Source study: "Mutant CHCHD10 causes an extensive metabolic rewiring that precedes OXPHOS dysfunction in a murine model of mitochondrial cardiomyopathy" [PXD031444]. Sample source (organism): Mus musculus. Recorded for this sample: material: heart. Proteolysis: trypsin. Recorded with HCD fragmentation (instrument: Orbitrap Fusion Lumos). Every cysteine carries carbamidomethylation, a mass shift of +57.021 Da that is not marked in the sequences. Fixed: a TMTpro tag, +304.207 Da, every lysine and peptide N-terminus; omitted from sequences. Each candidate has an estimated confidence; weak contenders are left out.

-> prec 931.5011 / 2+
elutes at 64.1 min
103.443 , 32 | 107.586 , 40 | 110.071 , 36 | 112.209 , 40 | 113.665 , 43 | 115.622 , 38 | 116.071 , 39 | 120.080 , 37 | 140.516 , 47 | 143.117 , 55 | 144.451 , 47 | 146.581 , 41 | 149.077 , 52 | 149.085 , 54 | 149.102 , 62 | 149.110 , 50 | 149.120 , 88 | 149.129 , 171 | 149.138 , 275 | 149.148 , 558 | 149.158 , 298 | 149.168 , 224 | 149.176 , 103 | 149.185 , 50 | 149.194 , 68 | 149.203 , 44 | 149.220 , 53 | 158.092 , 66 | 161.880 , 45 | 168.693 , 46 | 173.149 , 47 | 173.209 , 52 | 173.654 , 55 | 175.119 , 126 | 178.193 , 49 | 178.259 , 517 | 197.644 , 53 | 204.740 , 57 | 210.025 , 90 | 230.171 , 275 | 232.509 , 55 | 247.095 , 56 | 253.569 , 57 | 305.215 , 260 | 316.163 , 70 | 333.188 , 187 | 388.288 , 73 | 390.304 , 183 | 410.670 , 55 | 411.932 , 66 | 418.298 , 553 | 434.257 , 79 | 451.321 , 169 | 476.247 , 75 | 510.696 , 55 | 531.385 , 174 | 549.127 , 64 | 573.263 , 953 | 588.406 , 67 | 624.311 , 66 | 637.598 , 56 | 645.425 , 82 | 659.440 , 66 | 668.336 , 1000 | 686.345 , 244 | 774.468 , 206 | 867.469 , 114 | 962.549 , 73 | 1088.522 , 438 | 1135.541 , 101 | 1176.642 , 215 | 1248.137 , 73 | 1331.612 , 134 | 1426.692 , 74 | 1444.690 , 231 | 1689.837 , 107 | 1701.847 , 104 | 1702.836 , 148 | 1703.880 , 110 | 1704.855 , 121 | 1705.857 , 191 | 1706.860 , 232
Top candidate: ILGADTSVDLE[-18.0106]ETGR
Certainty: toss-up
Also possible: ILGADTSVDLEE[-18.0106]TGR - toss-up
Localization is not certain.
Neutral mass: 1860.988 Da
Interpreted peaks under the best match:
  158.092 y1-NH3
  175.119 y1
  305.215 cleaved tag
  316.163 y3-NH3
  333.188 y3
  390.304 a1
  418.298 b1
  531.385 b2
  573.263 y5
  588.406 b3
  659.440 b4
  668.336 y6-H2O
  686.345 y6
  774.468 b5
  962.549 b7
  1088.522 y10
  1176.642 b9
  1331.612 y13
  1426.692 y14-H2O
  1444.690 y14